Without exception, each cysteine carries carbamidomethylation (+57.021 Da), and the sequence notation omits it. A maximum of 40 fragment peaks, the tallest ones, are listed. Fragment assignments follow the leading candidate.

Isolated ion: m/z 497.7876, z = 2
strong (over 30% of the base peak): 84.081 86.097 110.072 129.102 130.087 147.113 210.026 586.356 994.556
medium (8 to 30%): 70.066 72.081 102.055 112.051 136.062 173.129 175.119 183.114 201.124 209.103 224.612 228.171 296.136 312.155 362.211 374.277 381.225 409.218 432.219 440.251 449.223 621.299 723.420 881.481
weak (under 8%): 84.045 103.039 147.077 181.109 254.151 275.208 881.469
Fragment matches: imm P (70.066), imm V (72.081), imm K-NH3 (84.081), imm L/I (86.097), imm H (110.072), y1-H2O (129.102), y1-NH3 (130.087), y1 (147.113), a2 (173.129), int AH-CO (181.109), b2-H2O (183.114), b2 (201.124), int AH (209.103), int VK (228.171), b3-H2O (254.151), y2 (275.208), int SAH (296.136), int PDV (312.155), y6++ (362.211), y3 (374.277), a4 (381.225), b4 (409.218), int PDVK (440.251), y5 (586.356), b6 (621.299), y6 (723.420), y8 (881.481)
Best candidate: LSAHPDVKK
Probability: 0.99
Chemical formula: C44H75N13O13
Error: -0.1 ppm
Explained intensity: 77%
Backbone bonds with an ion: 7 of 8
Protein: Aldehyde dehydrogenase 5, mitochondrial (ALD5, P40047)
Species: Saccharomyces cerevisiae
Neutral mass: 993.561 Da
Residues the ladder does not order: P5-D6

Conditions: Species in the dataset: Chlamydomonas reinhardtii and Saccharomyces cerevisiae. The sample: material: cell lysate; medium: full medium with 2% glucose; extract: GFP-Trap co-immunoprecipitation, on-bead tryptic digest. The protease used was trypsin. Instrument for these spectra: Q Exactive HF. The peak lists were processed by MaxQuant, which moves fragments of known charge to their 1+ m/z.